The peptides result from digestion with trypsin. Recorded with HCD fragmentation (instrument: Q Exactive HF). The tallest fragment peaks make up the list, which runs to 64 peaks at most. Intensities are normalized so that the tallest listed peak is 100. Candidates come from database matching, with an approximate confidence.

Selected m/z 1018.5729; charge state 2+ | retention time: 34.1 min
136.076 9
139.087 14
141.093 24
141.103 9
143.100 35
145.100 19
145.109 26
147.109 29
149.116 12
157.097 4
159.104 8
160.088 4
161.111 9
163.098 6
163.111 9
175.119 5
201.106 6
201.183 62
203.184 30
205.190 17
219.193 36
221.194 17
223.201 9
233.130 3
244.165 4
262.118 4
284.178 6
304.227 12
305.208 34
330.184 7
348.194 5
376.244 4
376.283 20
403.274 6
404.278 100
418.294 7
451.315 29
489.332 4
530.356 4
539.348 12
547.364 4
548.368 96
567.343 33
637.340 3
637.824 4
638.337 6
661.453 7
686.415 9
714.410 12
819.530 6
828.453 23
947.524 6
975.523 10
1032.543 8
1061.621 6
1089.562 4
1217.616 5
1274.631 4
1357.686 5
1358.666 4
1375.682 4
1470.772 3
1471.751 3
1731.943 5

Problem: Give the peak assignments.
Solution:
451.315: y(1) +K[+304.2054]
548.368: y(2) +P
661.453: y(3) +L
819.530: y(5) +GT
1061.621: y(8) +GGQ
404.278: b(1) +[+304.2054]-V
567.343: b(2) +Y
714.410: b(3) +F
828.453: b(4) +N
975.523: b(5) +F
1032.543: b(6) +G
1089.562: b(7) +G
1217.616: b(8) +Q
1274.631: b(9) +G
1375.682: b(10) +T
530.356: y(2)-H2O
1357.686: b(10)-H2O
1358.666: b(10)-NH3
1470.772: b(11)-H2O
1471.751: b(11)-NH3
376.283: a(1)
539.348: a(2)
686.415: a(3)
947.524: a(5)
262.118: FN internal
136.076: imm Y

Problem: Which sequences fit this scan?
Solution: [+304.2054]-VYFNFGGQGTLPK[+304.2054]
Confidence: 99%

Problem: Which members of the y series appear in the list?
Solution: y1, y2, y3, y5 and y8.

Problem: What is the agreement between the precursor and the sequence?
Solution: Calculated m/z: 1018.5749; error: -2.0 ppm.

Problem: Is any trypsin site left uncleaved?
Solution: No missed cleavages.